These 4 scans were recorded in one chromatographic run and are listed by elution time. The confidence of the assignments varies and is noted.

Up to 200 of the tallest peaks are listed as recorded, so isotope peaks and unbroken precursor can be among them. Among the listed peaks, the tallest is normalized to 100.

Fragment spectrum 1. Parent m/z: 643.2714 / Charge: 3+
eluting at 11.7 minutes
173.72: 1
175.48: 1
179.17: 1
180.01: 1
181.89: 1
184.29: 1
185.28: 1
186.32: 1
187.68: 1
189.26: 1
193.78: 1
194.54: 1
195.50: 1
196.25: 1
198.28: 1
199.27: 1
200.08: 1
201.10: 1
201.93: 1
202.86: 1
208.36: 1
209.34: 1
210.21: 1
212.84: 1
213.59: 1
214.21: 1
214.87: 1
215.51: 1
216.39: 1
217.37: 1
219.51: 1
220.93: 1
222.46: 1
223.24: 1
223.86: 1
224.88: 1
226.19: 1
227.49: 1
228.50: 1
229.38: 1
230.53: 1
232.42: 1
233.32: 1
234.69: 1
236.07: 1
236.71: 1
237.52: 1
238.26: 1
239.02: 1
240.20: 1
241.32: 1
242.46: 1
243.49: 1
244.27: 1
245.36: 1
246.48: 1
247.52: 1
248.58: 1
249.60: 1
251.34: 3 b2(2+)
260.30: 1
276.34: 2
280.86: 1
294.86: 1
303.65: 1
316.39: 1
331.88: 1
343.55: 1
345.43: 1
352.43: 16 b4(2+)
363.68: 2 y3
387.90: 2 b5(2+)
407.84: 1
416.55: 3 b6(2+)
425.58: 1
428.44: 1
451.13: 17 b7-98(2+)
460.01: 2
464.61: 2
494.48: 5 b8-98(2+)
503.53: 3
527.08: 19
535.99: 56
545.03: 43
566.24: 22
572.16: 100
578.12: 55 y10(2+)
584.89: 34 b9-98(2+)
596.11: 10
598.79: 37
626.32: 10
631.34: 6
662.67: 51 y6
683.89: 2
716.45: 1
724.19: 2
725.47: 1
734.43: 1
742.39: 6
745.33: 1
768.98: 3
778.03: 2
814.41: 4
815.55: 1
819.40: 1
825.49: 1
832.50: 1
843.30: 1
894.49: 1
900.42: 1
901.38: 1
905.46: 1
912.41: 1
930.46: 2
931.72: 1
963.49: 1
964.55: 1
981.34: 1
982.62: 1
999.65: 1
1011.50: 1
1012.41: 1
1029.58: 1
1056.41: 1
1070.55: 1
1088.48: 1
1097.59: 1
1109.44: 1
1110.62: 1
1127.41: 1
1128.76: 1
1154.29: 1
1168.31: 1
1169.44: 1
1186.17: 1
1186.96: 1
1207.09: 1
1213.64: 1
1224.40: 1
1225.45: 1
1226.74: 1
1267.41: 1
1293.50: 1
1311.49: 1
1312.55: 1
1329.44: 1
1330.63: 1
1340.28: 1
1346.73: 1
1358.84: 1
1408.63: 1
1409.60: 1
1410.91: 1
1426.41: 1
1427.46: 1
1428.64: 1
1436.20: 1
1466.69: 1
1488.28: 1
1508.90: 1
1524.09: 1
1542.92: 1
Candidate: (tmt)-RDSDAGS(ph)ST(ph)PTTSTR (unlikely); else (tmt)-RDSDAGS(ph)STPT(ph)TSTR (unlikely); else (tmt)-RDSDAGSS(ph)T(ph)PTTSTR (unlikely); else (tmt)-RDSDAGS(ph)STPTTS(ph)TR (unlikely)
Localization is not certain.
Measured neutral mass: 1926.792 Da

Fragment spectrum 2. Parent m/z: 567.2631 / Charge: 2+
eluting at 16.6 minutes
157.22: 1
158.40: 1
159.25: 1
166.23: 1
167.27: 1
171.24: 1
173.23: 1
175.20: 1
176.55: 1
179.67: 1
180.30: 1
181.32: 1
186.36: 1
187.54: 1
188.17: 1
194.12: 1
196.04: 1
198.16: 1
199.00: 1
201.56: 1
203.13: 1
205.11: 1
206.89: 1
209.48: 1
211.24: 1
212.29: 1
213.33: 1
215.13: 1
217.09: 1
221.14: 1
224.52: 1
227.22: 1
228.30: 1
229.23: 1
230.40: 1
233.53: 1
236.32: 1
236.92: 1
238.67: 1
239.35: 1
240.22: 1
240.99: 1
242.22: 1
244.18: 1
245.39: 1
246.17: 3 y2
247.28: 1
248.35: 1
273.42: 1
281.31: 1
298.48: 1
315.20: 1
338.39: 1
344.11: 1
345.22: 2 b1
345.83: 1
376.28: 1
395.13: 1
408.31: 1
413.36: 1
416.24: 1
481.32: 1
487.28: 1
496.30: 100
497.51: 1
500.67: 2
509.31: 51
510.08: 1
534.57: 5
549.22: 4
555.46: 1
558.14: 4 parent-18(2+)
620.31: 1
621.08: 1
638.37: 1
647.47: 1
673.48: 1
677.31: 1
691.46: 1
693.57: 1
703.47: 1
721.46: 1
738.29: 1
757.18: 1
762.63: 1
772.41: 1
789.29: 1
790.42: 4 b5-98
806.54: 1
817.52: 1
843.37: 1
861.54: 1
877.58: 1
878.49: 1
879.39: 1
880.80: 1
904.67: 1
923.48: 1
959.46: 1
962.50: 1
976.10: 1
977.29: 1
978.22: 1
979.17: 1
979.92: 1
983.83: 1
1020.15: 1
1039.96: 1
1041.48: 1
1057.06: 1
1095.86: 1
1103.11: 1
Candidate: (tmt)-DFQTS(ph)AR (likely); else (tmt)-DFQT(ph)SAR (unlikely)
Localization is not certain.
Measured neutral mass: 1132.512 Da

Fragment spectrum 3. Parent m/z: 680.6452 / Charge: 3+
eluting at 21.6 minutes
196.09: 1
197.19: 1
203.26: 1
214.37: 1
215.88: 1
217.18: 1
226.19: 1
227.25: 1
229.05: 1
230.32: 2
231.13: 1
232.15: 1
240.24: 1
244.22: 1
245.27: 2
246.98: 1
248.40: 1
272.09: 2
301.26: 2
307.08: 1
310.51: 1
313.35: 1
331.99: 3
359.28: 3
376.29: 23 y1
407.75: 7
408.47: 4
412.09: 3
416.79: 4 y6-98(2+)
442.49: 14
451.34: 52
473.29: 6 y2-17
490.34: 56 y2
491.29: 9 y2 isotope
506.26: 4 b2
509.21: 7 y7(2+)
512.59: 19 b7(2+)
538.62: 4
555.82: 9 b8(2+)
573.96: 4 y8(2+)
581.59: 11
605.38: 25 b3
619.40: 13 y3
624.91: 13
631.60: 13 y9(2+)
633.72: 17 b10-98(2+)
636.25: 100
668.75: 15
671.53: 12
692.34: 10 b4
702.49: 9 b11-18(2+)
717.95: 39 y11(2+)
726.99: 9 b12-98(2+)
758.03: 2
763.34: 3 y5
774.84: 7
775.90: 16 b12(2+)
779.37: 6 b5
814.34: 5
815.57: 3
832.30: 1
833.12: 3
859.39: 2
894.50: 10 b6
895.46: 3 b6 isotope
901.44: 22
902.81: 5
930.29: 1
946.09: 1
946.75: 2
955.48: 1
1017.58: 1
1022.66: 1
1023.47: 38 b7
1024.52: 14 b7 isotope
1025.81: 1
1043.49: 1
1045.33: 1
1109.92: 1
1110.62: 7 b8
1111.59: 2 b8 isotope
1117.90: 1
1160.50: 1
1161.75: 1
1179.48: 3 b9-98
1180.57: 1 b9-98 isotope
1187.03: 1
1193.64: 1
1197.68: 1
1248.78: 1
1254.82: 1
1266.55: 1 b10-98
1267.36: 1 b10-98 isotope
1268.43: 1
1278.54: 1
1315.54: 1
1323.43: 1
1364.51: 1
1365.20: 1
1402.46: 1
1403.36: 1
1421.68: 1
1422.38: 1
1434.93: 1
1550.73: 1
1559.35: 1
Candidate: (tmt)-EFVSSDESS(ph)SGENK(tmt) (likely); else (tmt)-EFVSSDESSS(ph)GENK(tmt) (unlikely)
Localization is not certain.
Measured neutral mass: 2038.914 Da

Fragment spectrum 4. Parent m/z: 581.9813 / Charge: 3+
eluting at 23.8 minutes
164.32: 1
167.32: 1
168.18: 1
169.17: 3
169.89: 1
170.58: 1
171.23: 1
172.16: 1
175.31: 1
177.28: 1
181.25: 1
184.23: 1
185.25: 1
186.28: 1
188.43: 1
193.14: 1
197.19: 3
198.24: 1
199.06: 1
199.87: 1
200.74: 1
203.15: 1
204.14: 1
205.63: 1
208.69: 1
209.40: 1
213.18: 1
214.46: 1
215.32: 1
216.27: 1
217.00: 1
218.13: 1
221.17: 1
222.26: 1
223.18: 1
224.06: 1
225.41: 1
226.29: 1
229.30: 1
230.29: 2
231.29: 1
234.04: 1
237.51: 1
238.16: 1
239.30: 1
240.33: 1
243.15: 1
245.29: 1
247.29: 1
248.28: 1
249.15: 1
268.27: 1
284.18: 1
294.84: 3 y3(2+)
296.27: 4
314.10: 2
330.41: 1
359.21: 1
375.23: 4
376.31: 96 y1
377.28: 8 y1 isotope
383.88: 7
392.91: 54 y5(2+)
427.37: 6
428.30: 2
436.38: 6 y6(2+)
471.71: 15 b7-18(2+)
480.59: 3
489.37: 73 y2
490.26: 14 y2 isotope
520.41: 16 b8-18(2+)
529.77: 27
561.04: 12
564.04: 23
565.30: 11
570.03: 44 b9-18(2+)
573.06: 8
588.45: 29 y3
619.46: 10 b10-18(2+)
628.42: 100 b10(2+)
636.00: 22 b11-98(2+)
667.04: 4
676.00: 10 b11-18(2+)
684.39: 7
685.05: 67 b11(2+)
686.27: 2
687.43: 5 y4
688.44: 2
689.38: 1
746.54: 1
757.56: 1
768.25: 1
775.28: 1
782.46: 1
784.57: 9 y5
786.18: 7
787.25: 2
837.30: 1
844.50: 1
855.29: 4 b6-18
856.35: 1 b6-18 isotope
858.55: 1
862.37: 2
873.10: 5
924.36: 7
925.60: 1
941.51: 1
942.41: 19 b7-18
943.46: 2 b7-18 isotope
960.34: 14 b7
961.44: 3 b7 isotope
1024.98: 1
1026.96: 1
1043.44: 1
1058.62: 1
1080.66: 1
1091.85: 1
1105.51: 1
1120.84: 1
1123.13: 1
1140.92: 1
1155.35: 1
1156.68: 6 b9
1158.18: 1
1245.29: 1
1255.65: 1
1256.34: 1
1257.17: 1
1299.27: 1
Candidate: (tmt)-TNS(ph)SSSSPVVLK(tmt) (possible); else (tmt)-TNSS(ph)SSSPVVLK(tmt) (unlikely); else (tmt)-TNSSS(ph)SSPVVLK(tmt) (unlikely)
Localization is not certain.
Measured neutral mass: 1742.922 Da

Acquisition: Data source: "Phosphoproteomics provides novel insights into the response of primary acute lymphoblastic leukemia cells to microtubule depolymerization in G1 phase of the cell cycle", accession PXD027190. Organism: Homo sapiens. The study asks which protein expression and phosphorylation changes follow microtubule depolymerization by vincristine in G1-phase primary acute lymphoblastic leukemia cells. Elutriated G1 cells were treated with vehicle or vincristine for 12 h, with or without palbociclib pretreatment to block death induction, in biological triplicate and measured by TMT-multiplexed phosphoproteomics and total proteomics. Experimental condition: strain: ALL-5 primary acute lymphoblastic leukemia cells; material: cells (G1 phase, elutriated); health: acute lymphoblastic leukemia; medium: Iscove's Modified Dulbecco's Medium with supplements; extract: phosphopeptide enriched (TiO2 and Fe-NTA). Digest: trypsin. Run on Orbitrap Fusion Lumos. Expect fragment mass errors of up to 0.5 m/z.